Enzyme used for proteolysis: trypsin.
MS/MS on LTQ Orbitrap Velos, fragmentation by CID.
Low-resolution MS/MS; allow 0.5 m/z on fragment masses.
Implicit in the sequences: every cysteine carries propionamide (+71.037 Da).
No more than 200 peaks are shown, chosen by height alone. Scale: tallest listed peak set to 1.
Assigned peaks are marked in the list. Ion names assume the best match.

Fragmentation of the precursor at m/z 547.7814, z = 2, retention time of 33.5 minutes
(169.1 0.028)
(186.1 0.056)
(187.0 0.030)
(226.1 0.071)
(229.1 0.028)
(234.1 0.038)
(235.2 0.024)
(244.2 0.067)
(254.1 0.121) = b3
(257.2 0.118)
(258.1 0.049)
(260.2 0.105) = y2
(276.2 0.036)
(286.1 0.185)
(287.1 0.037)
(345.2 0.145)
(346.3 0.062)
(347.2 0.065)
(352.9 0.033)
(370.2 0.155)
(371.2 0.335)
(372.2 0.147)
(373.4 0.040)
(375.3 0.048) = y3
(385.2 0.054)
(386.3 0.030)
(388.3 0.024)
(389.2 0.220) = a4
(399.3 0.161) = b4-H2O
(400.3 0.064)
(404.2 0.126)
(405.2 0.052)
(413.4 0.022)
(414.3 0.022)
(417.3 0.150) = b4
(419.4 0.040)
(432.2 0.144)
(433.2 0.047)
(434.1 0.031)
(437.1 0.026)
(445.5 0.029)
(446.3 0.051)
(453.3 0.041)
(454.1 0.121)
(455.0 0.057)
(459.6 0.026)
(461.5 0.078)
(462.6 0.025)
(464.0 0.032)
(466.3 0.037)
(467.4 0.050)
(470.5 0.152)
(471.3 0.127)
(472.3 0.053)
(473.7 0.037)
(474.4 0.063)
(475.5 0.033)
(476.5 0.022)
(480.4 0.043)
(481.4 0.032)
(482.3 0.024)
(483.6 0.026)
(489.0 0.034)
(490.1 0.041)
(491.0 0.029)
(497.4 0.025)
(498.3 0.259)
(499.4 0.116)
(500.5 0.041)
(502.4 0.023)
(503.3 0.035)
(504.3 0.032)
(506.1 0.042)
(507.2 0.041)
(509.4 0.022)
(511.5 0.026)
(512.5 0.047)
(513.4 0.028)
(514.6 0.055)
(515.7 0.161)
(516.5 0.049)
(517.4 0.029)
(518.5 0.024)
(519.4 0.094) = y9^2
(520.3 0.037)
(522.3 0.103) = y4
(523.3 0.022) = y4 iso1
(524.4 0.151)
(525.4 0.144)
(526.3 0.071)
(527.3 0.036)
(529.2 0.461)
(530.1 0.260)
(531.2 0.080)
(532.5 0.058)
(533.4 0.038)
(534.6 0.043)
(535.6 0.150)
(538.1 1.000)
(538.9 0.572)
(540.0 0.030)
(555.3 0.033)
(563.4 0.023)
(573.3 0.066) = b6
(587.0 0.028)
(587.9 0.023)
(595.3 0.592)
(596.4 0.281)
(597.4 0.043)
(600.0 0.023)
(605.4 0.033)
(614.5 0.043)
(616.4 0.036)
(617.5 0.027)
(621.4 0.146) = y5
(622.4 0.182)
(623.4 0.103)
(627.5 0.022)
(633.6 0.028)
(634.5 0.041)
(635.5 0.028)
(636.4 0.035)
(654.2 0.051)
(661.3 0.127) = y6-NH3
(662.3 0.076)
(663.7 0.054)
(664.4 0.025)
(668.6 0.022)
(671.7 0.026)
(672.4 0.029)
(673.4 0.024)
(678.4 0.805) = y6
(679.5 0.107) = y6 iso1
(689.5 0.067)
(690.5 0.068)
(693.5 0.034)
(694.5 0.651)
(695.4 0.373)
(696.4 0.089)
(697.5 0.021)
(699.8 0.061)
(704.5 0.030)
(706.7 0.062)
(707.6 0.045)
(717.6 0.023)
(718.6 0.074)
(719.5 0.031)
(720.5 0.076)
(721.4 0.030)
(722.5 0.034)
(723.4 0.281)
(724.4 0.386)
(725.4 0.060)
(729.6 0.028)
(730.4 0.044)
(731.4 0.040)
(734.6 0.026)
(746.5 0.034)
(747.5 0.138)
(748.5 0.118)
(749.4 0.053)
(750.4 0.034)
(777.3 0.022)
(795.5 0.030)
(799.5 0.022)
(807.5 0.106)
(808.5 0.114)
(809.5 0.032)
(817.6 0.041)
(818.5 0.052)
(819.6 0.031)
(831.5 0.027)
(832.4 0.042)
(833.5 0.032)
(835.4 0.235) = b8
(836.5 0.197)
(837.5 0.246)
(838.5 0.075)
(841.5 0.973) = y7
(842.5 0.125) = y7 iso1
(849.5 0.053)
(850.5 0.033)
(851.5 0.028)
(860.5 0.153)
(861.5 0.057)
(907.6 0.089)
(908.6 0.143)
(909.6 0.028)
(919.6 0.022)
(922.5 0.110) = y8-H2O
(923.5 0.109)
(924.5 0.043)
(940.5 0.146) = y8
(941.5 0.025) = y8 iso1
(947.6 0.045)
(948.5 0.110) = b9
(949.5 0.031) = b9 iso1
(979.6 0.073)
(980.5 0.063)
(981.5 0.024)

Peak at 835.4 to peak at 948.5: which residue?
Measured gap 113.1 versus residue mass 113.1: a match to leucine or isoleucine (L/I).

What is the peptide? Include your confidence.
GPVYGVM[+15.9949]DLK
ID confidence: 99%